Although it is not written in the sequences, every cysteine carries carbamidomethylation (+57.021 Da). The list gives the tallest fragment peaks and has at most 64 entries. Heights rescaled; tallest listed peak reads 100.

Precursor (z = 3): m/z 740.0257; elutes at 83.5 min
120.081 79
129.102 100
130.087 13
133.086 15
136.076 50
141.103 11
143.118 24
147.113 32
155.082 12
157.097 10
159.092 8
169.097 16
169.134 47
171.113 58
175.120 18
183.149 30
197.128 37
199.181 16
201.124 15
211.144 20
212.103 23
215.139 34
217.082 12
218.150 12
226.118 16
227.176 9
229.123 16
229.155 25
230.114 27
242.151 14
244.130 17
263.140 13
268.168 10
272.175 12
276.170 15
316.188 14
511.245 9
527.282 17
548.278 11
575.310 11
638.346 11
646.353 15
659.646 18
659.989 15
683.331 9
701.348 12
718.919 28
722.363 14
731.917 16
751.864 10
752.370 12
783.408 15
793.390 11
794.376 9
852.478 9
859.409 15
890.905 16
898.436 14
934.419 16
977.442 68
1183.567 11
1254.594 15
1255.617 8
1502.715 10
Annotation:
* 147.11 = y1 +K
* 218.15 = y2 +A
* 575.31 = y5 +TQQ
* 646.35 = y6 +A
* 783.41 = y7 +H
* 898.44 = y8 +D
* 1183.57 = y11 +ADV
* 1254.59 = y12 +A
* 701.35 = y13++ +F
* 1502.72 = y14 +T
* 751.86 = y14++
* 890.91 = y16++ +MM(ox)
* 659.65 = y18+++ +PV
* 171.11 = b2 +VA
* 242.15 = b3 +A
* 129.10 = y1-H2O
* 130.09 = y1-NH3
* 201.12 = y2-NH3
* 229.12 = y4-NH3++
* 143.12 = a2
* 268.17 = internal APV
* 120.08 = imm. F
* 752.37 = y14++ isotope
Putative peptide: VAAPVMM(ox)TFAADVDHATQQAK
Confidence: 0.55
Could also be: VAAPVM(ox)MTFAADVDHATQQAK, probability 0.45

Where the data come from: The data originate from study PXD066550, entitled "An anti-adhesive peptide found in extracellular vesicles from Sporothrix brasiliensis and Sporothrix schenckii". Sample origin: Sporothrix sp. The protease here was trypsin. Setup: Orbitrap Exploris 480, HCD.